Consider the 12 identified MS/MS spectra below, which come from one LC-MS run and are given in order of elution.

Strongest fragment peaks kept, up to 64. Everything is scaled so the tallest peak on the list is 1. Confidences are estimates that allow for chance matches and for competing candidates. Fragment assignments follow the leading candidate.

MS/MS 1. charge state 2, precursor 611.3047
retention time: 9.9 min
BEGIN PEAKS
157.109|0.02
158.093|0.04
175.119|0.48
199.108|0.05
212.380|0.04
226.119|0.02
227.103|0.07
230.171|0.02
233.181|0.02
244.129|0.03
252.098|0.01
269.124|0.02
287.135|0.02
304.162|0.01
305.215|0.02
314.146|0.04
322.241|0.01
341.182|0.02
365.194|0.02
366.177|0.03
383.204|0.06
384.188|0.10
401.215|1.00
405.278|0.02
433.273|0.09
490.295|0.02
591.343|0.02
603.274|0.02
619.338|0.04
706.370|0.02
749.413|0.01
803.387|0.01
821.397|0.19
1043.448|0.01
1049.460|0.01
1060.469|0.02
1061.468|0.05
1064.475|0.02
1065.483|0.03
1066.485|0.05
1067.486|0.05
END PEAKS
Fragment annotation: 175.119 -> y(1) +R, 304.162 -> y(2) +E, 401.215 -> y(3) +P, 603.274 -> y(5) +SD, 433.273 -> b(1) +[+304.2071]-Q, 490.295 -> b(2) +G, 619.338 -> b(3) +E, 706.370 -> b(4) +S, 821.397 -> b(5) +D, 157.109 -> y(1)-H2O, 158.093 -> y(1)-NH3, 287.135 -> y(2)-NH3, 383.204 -> y(3)-H2O, 384.188 -> y(3)-NH3, 803.387 -> b(5)-H2O, 405.278 -> a(1), 591.343 -> a(3), 199.108 -> int PE-CO, 227.103 -> int PE, 305.215 -> intact tag
Top candidate: [+304.2071]-QGESDPER (prob. 99%)
Taxon: Rattus norvegicus

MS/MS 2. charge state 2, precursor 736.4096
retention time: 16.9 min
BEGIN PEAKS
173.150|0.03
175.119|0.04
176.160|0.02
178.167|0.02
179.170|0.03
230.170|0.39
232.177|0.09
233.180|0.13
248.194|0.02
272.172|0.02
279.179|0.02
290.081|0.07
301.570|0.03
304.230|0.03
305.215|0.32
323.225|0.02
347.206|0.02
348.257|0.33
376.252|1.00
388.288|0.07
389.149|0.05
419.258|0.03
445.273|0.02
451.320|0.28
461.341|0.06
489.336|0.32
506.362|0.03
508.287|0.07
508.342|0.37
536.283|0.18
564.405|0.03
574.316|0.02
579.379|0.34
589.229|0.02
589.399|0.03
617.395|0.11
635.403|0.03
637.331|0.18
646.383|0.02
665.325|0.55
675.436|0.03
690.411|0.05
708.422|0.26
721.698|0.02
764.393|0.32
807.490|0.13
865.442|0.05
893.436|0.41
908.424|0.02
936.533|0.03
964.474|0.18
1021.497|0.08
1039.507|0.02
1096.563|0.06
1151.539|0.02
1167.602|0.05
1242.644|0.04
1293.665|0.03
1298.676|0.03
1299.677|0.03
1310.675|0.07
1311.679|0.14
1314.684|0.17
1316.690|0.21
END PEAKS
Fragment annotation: 451.320 -> y(1) +K[+304.2071], 508.342 -> y(2) +G, 579.379 -> y(3) +A, 708.422 -> y(4) +E, 807.490 -> y(5) +V, 936.533 -> y(6) +E, 1096.563 -> y(7) +C[+57.0215], 376.252 -> b(1) +[+304.2071]-A, 536.283 -> b(2) +C[+57.0215], 665.325 -> b(3) +E, 764.393 -> b(4) +V, 893.436 -> b(5) +E, 964.474 -> b(6) +A, 1021.497 -> b(7) +G, 690.411 -> y(4)-H2O, 348.257 -> a(1), 508.287 -> a(2), 637.331 -> a(3), 865.442 -> a(5), 290.081 -> int C[+57.0215]E, 389.149 -> int C[+57.0215]EV, 305.215 -> intact tag
Top candidate: [+304.2071]-AC[+57.0215]EVEAGK[+304.2071] (prob. 99%)
Taxon: Rattus norvegicus

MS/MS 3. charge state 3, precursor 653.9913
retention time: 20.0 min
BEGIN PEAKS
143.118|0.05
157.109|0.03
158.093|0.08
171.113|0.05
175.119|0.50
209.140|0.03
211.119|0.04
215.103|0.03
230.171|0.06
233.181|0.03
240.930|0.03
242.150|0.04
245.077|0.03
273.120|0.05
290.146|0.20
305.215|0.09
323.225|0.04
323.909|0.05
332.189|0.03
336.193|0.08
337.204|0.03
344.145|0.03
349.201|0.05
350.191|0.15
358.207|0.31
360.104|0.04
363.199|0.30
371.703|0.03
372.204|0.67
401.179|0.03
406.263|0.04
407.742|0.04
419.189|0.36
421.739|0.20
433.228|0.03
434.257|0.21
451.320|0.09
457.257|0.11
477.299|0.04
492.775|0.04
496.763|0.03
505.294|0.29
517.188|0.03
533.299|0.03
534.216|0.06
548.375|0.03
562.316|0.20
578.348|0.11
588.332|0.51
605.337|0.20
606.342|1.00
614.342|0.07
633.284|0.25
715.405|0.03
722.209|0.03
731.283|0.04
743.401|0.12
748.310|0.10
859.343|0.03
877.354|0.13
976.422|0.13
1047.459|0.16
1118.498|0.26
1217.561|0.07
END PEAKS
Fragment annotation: 175.119 -> y(1) +R, 290.146 -> y(2) +D, 419.189 -> y(3) +E, 534.216 -> y(4) +D, 633.284 -> y(5) +V, 748.310 -> y(6) +D, 877.354 -> y(7) +E, 976.422 -> y(8) +V, 1047.459 -> y(9) +A, 1118.498 -> y(10) +A, 1217.561 -> y(11) +V, 434.257 -> b(1) +[+304.2071]-E, 505.294 -> b(2) +A, 606.342 -> b(3) +T, 743.401 -> b(4) +H, 372.204 -> b(4)++, 421.739 -> b(5)++ +V, 457.257 -> b(6)++ +A, 492.775 -> b(7)++ +A, 157.109 -> y(1)-H2O, 158.093 -> y(1)-NH3, 273.120 -> y(2)-NH3, 401.179 -> y(3)-H2O, 517.188 -> y(4)-NH3, 731.283 -> y(6)-NH3, 859.343 -> y(7)-H2O, 588.332 -> b(3)-H2O, 363.199 -> b(4)-H2O++, 533.299 -> b(8)-H2O++, 406.263 -> a(1), 477.299 -> a(2), 578.348 -> a(3), 715.405 -> a(4), 143.118 -> int VA-CO, 171.113 -> int VA, 215.103 -> int DV, 242.150 -> int VAA, 245.077 -> int ED, 344.145 -> int VED, 360.104 -> int DED, 305.215 -> intact tag
Top candidate: [+304.2071]-EATHVAAVEDVDEDR (prob. 99%)

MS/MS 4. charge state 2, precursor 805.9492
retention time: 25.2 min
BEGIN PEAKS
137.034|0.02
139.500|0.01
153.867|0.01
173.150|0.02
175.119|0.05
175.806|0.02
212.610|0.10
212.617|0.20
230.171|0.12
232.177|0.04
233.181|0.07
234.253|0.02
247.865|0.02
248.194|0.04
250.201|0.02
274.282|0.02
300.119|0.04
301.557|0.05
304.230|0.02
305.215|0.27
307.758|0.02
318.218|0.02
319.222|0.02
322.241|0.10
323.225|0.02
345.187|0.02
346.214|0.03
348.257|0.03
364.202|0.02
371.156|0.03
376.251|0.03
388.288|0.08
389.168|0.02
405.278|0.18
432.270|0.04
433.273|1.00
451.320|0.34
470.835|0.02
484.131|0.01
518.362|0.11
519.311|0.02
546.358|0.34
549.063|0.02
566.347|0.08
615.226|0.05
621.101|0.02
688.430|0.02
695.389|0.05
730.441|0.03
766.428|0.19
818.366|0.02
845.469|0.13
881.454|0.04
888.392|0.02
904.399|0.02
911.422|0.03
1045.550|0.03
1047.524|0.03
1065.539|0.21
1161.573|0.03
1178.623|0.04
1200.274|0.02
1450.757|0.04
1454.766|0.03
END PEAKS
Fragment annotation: 451.320 -> y(1) +K[+304.2071], 566.347 -> y(2) +D, 695.389 -> y(3) +E, 766.428 -> y(4) +A, 881.454 -> y(5) +D, 1065.539 -> y(7) +PS, 1178.623 -> y(8) +L, 433.273 -> b(1) +[+304.2071]-Q, 546.358 -> b(2) +L, 730.441 -> b(4) +PS, 845.469 -> b(5) +D, 1045.550 -> b(7) +AE, 1047.524 -> y(7)-H2O, 405.278 -> a(1), 518.362 -> a(2), 300.119 -> int PSD, 371.156 -> int PSDA, 615.226 -> int PSDAED, 305.215 -> intact tag
Top candidate: [+304.2071]-QLPSDAEDK[+304.2071] (prob. 99%)
Taxon: Rattus norvegicus

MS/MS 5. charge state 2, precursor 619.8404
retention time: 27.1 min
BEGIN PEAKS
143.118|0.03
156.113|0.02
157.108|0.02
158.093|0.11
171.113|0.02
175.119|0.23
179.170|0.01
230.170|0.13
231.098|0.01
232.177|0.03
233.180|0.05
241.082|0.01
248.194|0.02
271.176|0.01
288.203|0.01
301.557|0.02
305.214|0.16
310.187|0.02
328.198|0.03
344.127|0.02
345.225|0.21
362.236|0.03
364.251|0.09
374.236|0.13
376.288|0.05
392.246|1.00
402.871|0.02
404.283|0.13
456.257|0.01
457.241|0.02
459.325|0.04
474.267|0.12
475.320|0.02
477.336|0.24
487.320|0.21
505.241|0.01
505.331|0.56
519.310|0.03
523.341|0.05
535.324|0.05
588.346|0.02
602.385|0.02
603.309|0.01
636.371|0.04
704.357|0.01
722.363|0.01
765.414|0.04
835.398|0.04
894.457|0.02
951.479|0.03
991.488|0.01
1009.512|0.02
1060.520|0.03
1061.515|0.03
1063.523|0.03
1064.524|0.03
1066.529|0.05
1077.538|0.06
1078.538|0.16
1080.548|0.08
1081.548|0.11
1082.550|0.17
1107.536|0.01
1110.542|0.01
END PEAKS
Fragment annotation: 175.119 -> y(1) +R, 288.203 -> y(2) +L, 345.225 -> y(3) +G, 474.267 -> y(4) +E, 603.309 -> y(5) +E, 704.357 -> y(6) +T, 835.398 -> y(7) +M, 404.283 -> b(1) +[+304.2071]-V, 535.324 -> b(2) +M, 636.371 -> b(3) +T, 765.414 -> b(4) +E, 894.457 -> b(5) +E, 951.479 -> b(6) +G, 157.108 -> y(1)-H2O, 158.093 -> y(1)-NH3, 271.176 -> y(2)-NH3, 328.198 -> y(3)-NH3, 456.257 -> y(4)-H2O, 457.241 -> y(4)-NH3, 376.288 -> a(1), 305.214 -> intact tag
Top candidate: [+304.2071]-VMTEEGLR (prob. 99%)

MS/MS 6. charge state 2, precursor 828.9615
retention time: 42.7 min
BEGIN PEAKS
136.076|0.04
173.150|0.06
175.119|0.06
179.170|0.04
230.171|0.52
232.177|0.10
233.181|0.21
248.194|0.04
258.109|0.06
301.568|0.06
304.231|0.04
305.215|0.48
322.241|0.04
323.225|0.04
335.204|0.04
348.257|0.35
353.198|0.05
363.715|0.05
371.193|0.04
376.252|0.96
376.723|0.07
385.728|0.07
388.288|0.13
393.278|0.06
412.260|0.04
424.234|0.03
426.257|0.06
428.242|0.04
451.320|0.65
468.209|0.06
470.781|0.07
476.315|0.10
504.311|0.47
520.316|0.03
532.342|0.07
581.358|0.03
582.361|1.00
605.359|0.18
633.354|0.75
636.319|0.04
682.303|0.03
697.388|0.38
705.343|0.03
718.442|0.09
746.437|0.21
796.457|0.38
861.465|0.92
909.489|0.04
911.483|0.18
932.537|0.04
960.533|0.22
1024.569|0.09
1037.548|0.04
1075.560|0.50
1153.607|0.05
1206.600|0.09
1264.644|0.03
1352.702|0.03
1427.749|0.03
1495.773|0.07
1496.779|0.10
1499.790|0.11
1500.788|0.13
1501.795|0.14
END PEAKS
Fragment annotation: 451.320 -> y(1) +K[+304.2071], 582.361 -> y(2) +M, 697.388 -> y(3) +D, 796.457 -> y(4) +V, 911.483 -> y(5) +D, 1024.569 -> y(6) +L, 1153.607 -> y(7) +E, 376.252 -> b(1) +[+304.2071]-A, 504.311 -> b(2) +Q, 633.354 -> b(3) +E, 746.437 -> b(4) +L, 861.465 -> b(5) +D, 960.533 -> b(6) +V, 1075.560 -> b(7) +D, 1206.600 -> b(8) +M, 1264.644 -> y(8)-NH3, 348.257 -> a(1), 476.315 -> a(2), 605.359 -> a(3), 718.442 -> a(4), 932.537 -> a(6), 258.109 -> int QE, 371.193 -> int QEL, 305.215 -> intact tag
Top candidate: [+304.2071]-AQELDVDMK[+304.2071] (prob. 99%)
Taxon: Rattus norvegicus

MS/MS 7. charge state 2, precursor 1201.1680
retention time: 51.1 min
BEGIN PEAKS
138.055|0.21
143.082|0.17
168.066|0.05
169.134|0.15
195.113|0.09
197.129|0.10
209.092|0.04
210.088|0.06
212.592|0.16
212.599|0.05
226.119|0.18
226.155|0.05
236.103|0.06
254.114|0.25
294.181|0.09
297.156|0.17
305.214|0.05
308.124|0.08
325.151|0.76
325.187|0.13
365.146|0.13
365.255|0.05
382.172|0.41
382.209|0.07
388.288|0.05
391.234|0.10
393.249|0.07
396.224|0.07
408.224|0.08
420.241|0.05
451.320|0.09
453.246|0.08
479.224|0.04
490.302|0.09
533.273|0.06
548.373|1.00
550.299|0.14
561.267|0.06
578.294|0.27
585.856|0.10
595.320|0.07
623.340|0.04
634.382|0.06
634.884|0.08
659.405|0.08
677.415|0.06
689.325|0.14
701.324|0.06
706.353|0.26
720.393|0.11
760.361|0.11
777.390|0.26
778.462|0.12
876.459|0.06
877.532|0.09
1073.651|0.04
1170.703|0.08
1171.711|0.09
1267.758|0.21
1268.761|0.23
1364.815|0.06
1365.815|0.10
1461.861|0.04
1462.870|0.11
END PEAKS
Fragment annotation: 451.320 -> y(1) +K[+304.2071], 548.373 -> y(2) +P, 677.415 -> y(3) +E, 778.462 -> y(4) +T, 877.532 -> y(5) +V, 1073.651 -> y(7) +PV, 1170.703 -> y(8) +P, 1267.758 -> y(9) +P, 1364.815 -> y(10) +P, 1461.861 -> y(11) +P, 659.405 -> y(3)-H2O, 254.114 -> b(2)-CH4SO, 325.151 -> b(3)-CH4SO, 382.172 -> b(4)-CH4SO, 479.224 -> b(5)-CH4SO, 578.294 -> b(6)-CH4SO, 706.353 -> b(7)-CH4SO, 777.390 -> b(8)-CH4SO, 876.459 -> b(9)-CH4SO, 226.119 -> int AGP, 294.181 -> int VPP, 325.187 -> int PVQ, 382.209 -> int GPVQ, 391.234 -> int VPPP, 393.249 -> int PPVV, 396.224 -> int PVQA, 490.302 -> int PPPVV, 623.340 -> int PPVVTE, 305.214 -> intact tag, 1171.711 -> y(8) isotope, 1268.761 -> y(9) isotope, 1365.815 -> y(10) isotope
Top candidate: [+42.0106]-M[+15.9949]QAGPVQAVPPPPPVVTEPK[+304.2071] (prob. 90%)
Taxon: Rattus norvegicus

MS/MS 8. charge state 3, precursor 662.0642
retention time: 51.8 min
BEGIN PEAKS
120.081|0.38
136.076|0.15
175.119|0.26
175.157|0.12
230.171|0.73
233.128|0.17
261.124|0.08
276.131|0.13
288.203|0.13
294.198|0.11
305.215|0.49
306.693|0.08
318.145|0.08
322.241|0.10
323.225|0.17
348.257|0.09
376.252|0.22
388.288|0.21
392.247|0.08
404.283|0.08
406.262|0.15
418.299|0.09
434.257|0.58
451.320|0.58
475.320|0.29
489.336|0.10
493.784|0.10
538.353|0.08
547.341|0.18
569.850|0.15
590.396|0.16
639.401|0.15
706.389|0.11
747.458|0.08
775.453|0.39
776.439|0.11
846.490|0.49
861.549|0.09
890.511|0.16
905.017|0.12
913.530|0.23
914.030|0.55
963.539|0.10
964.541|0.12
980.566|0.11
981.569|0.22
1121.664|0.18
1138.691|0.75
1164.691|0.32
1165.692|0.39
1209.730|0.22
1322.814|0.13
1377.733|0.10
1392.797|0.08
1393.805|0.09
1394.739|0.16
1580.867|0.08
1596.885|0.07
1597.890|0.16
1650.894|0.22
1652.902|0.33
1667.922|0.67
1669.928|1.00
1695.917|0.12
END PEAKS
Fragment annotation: 451.320 -> y(1) +K[+304.2071], 1138.691 -> y(7), 569.850 -> y(7)++, 1209.730 -> y(8) +A, 1322.814 -> y(9) +L, 434.257 -> b(1) +[+304.2071]-E, 547.341 -> b(2) +L, 775.453 -> b(4) +DL, 846.490 -> b(5) +A, 590.396 -> y(2)-NH3, 861.549 -> y(5)-NH3, 1121.664 -> y(7)-NH3, 406.262 -> a(1), 747.458 -> a(4), 318.145 -> int PYG, 136.076 -> immonium Y, 305.215 -> intact tag
Top candidate: [+304.2071]-ELDLAPYGTLRK[+304.2071] (prob. 99%)
Taxon: Rattus norvegicus

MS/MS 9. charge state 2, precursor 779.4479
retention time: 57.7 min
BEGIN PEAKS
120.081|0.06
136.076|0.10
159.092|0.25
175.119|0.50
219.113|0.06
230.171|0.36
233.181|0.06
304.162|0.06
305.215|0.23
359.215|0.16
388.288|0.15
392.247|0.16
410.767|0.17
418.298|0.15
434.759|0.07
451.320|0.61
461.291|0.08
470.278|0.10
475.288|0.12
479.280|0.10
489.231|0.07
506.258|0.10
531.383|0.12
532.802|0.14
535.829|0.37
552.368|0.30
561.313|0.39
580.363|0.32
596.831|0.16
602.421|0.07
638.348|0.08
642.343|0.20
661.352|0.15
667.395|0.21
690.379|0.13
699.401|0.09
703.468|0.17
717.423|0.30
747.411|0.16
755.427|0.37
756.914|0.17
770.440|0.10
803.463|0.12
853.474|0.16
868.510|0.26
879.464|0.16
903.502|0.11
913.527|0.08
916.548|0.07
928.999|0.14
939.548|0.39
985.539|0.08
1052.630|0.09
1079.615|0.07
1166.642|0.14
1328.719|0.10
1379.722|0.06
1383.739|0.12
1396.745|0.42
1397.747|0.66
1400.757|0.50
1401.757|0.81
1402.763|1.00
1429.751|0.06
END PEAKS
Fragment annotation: 175.119 -> y(1) +R, 304.162 -> y(2) +E, 506.258 -> y(4) +TT, 690.379 -> y(6) +AI, 803.463 -> y(7) +L, 916.548 -> y(8) +L, 1079.615 -> y(9) +Y, 1166.642 -> y(10) +S, 392.247 -> b(1) +[+304.2071]-S, 479.280 -> b(2) +S, 642.343 -> b(3) +Y, 755.427 -> b(4) +L, 868.510 -> b(5) +L, 939.548 -> b(6) +A, 1052.630 -> b(7) +I, 489.231 -> y(4)-NH3, 770.440 -> parent-H2O++, 136.076 -> immonium Y, 305.215 -> intact tag
Top candidate: [+304.2071]-SSYLLAITTER (prob. 99%)
Taxon: Rattus norvegicus

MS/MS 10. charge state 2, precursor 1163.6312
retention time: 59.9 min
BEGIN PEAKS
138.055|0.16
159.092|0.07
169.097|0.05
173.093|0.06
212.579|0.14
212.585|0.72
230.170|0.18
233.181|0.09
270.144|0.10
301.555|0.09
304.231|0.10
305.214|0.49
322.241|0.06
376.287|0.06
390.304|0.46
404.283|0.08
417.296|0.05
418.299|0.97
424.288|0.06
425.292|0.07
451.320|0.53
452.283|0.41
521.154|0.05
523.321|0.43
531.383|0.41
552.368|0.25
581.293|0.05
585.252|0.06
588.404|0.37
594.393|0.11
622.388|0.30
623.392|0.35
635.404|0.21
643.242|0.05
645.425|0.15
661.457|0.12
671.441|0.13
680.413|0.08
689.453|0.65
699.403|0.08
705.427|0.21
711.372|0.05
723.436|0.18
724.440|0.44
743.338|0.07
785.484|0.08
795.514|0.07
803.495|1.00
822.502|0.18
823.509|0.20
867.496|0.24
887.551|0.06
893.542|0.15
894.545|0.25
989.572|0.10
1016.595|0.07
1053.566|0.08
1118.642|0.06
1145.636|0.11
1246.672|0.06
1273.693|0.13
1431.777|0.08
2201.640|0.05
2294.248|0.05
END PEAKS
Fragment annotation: 451.320 -> y(1) +K[+304.2071], 552.368 -> y(2) +T, 699.403 -> y(3) +M[+15.9949], 867.496 -> y(5) +PA, 1053.566 -> y(6) +W, 418.299 -> b(1) +[+304.2071]-L, 531.383 -> b(2) +L, 588.404 -> b(3) +G, 689.453 -> b(4) +T, 887.551 -> b(6) +PT, 1016.595 -> b(7) +E, 1145.636 -> b(8) +E, 1273.693 -> b(9) +Q, 635.404 -> y(3)-CH4SO, 803.495 -> y(5)-CH4SO, 989.572 -> y(6)-CH4SO, 1246.672 -> y(8)-CH4SO, 671.441 -> b(4)-H2O, 390.304 -> a(1), 661.457 -> a(4), 585.252 -> int PTEEQ, 159.092 -> immonium W, 305.214 -> intact tag
Top candidate: [+304.2071]-LLGTPTEEQWPAM[+15.9949]TK[+304.2071] (prob. 99%)
Taxon: Rattus norvegicus

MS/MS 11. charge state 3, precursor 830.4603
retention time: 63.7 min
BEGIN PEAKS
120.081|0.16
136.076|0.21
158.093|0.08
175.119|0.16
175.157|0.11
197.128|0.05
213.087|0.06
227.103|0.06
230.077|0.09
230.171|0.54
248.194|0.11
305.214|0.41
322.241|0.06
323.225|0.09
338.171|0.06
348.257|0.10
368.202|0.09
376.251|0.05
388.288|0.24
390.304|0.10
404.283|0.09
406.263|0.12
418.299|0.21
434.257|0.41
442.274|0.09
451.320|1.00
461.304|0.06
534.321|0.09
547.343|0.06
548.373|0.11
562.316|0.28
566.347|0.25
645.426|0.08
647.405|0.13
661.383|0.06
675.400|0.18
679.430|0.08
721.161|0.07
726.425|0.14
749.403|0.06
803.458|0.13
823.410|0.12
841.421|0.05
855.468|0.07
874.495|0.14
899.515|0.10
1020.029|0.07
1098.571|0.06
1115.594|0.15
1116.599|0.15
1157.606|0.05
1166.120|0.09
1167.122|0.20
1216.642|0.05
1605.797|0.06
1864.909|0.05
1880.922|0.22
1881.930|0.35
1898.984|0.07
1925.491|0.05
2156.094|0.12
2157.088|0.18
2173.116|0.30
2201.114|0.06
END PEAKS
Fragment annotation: 451.320 -> y(1) +K[+304.2071], 566.347 -> y(2) +D, 679.430 -> y(3) +I, 899.515 -> y(5) +GY, 434.257 -> b(1) +[+304.2071]-E, 562.316 -> b(2) +Q, 675.400 -> b(3) +L, 803.458 -> b(4) +Q, 874.495 -> b(5) +A, 1216.642 -> b(8) +LND, 1020.029 -> b(15)++, 406.263 -> a(1), 534.321 -> a(2), 647.405 -> a(3), 120.081 -> immonium F, 136.076 -> immonium Y, 305.214 -> intact tag
Top candidate: [+304.2071]-EQLQALNDRFAGYIDK[+304.2071] (prob. 99%)
Taxon: Rattus norvegicus

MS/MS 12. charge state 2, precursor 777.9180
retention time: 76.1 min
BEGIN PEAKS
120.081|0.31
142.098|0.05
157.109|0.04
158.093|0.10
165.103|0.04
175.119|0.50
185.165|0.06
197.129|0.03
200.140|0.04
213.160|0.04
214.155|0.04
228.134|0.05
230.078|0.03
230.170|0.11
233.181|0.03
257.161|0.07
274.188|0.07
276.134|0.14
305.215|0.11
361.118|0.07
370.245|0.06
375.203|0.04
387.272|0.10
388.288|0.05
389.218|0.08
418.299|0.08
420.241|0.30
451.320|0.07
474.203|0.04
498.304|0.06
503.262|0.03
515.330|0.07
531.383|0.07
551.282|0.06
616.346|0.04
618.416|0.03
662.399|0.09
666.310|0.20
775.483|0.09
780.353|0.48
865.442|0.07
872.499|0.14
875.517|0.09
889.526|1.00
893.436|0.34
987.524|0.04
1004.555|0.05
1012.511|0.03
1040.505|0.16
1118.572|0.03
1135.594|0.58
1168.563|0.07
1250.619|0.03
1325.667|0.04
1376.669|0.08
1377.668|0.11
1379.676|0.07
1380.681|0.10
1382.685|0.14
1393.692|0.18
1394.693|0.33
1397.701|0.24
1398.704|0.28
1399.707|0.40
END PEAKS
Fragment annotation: 175.119 -> y(1) +R, 274.188 -> y(2) +V, 387.272 -> y(3) +L, 515.330 -> y(4) +Q, 662.399 -> y(5) +F, 775.483 -> y(6) +L, 889.526 -> y(7) +N, 1004.555 -> y(8) +D, 1135.594 -> y(9) +M, 420.241 -> b(1) +[+304.2071]-D, 551.282 -> b(2) +M, 666.310 -> b(3) +D, 780.353 -> b(4) +N, 893.436 -> b(5) +L, 1040.505 -> b(6) +F, 1168.563 -> b(7) +Q, 157.109 -> y(1)-H2O, 158.093 -> y(1)-NH3, 257.161 -> y(2)-NH3, 370.245 -> y(3)-NH3, 498.304 -> y(4)-NH3, 872.499 -> y(7)-NH3, 987.524 -> y(8)-NH3, 1118.572 -> y(9)-NH3, 865.442 -> a(5), 1012.511 -> a(6), 185.165 -> int LV-CO, 200.140 -> int NL-CO, 213.160 -> int LV, 228.134 -> int NL, 230.078 -> int DN, 276.134 -> int FQ, 361.118 -> int MDN, 375.203 -> int NLF, 389.218 -> int LFQ, 474.203 -> int MDNL, 503.262 -> int NLFQ, 120.081 -> immonium F, 305.215 -> intact tag
Top candidate: [+304.2071]-DMDNLFQLVR (prob. 99%)

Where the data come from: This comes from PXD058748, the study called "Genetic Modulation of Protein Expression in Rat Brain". Sampled organism(s): Rattus norvegicus. Brain proteomes of two parental rat strains and 29 HXB/BXH recombinant inbred strains were profiled by TMT-based proteomics to map genetic regulation of protein expression. Runs are fractions of pooled TMT-labelled samples, so individual strains are mixed within each run. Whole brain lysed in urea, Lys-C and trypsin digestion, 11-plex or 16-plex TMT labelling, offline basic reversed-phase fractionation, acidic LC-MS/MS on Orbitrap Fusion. The sample: material: whole brain. Proteolytic enzyme: trypsin. MS/MS on Orbitrap Fusion, fragmentation by HCD.